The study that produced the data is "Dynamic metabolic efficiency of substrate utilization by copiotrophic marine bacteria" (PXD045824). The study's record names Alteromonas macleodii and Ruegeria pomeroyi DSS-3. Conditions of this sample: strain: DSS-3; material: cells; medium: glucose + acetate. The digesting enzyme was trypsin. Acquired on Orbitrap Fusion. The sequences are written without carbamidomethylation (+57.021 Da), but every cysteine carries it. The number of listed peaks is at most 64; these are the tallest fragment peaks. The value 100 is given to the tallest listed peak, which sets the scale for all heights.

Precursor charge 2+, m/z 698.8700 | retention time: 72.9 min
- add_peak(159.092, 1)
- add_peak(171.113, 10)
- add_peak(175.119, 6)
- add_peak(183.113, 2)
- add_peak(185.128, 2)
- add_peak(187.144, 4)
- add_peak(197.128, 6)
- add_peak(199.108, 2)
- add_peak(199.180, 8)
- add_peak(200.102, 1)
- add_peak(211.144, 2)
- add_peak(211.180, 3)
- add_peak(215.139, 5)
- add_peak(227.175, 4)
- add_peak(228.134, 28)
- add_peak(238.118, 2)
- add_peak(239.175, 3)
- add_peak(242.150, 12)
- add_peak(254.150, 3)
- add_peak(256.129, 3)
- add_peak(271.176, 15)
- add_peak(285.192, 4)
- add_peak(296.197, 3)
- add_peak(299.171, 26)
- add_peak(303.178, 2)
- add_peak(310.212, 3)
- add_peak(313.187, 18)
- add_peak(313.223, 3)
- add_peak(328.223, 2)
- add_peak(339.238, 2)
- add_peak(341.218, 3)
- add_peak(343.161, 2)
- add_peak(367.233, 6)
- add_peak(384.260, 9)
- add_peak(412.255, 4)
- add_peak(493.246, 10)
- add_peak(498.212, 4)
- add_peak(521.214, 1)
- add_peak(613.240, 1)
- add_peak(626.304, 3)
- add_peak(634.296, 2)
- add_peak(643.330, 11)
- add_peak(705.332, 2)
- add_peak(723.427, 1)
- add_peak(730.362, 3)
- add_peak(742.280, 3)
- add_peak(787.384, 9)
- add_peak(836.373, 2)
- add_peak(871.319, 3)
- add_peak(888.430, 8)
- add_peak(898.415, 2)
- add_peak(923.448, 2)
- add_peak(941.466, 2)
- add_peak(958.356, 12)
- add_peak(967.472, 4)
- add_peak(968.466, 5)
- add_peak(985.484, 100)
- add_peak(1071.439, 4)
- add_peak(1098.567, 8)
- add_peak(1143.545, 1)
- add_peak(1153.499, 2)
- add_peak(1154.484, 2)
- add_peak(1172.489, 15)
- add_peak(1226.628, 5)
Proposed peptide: AVGALPTGSPGWQR (0.99)
Formula: C62H97N19O18; Calculated mass: 1395.7259 Da; Mass error: -0.3 ppm; Matched intensity: 68%; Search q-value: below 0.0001; Taxon: Ruegeria pomeroyi; Observed mass: 1395.725 Da; Order not fixed by the main ion series: A1-V2, P10-W12
Peaks accounted for:
| m/z | ion |
|---|---|
| 985.484 | y9 |
| 228.134 | b3 |
| 299.171 | b4 |
| 271.176 | a4 |
| 242.150 | int GAL |
| 643.330 | y5 |
| 171.113 | b2 |
| 493.246 | y9++ |
| 384.260 | a5 |
| 787.384 | y7 |
| 888.430 | y8 |
| 1098.567 | y10 |
| 175.119 | y1 |
| 968.466 | y9-NH3 |
| 1226.628 | y12 |
| 967.472 | y9-H2O |
| 412.255 | b5 |
| 256.129 | int PTG |
| 341.218 | int VGAL |
| 626.304 | y5-NH3 |
| 730.362 | y6 |
| 343.161 | int PTGS |
| 199.108 | int PT |
| 211.144 | int LP |
| 185.128 | int AL |
| 238.118 | int PTG-H2O |
| 303.178 | y2 |
| 159.092 | immonium W |
Likely co-fragmented peptide: IITLSEEDCYR/2 at m/z 699.83, with b2 227.175, b3 328.223, y3 498.212, y4 613.240, y5 742.280, y6 871.319, y7 958.356, y8 1071.439, y9 1172.489